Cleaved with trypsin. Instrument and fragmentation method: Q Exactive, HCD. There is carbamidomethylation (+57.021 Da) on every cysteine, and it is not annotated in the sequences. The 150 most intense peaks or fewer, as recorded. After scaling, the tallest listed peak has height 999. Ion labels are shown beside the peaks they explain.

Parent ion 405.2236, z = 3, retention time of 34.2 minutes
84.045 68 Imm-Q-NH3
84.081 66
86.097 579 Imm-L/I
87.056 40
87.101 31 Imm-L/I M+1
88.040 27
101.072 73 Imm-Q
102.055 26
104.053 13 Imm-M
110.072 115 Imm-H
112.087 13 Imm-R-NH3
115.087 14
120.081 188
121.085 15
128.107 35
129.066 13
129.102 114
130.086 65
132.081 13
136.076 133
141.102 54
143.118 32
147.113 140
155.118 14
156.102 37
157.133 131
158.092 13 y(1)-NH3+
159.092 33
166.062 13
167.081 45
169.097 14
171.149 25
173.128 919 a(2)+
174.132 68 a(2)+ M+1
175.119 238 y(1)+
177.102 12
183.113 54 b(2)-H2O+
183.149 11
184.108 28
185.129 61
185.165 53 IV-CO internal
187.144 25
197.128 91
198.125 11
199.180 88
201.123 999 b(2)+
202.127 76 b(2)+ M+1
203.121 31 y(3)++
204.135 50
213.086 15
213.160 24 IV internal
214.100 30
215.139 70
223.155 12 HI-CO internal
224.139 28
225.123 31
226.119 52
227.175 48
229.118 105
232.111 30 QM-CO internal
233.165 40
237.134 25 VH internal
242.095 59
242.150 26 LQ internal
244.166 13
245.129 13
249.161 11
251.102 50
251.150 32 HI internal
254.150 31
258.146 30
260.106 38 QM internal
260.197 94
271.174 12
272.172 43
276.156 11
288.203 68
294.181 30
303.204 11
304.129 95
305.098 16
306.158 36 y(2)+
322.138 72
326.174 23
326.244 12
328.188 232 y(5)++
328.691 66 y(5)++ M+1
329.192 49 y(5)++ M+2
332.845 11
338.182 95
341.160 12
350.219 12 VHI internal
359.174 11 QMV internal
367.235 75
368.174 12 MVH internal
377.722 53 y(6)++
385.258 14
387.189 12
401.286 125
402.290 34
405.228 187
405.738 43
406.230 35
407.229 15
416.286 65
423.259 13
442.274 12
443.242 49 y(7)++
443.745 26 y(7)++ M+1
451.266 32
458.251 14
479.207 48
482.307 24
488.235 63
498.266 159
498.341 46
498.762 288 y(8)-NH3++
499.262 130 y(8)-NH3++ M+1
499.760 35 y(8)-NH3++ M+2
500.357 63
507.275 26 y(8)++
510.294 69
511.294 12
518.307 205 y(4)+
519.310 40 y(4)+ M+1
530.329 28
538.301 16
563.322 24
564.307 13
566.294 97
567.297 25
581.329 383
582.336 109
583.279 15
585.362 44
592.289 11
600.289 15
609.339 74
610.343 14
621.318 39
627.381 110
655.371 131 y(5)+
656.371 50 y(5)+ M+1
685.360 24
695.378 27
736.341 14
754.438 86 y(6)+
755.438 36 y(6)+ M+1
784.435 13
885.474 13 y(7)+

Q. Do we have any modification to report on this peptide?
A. The answer is no.

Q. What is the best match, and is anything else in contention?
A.
1. SLQMVHIVMR - 0.99

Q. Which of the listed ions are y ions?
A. y1, y2, y3, y4, y5, y6, y7 and y8.

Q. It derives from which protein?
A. Acid phosphatase (PSYICH_LOCUS10481, A0A9P0D4T7), residues 37 to 46.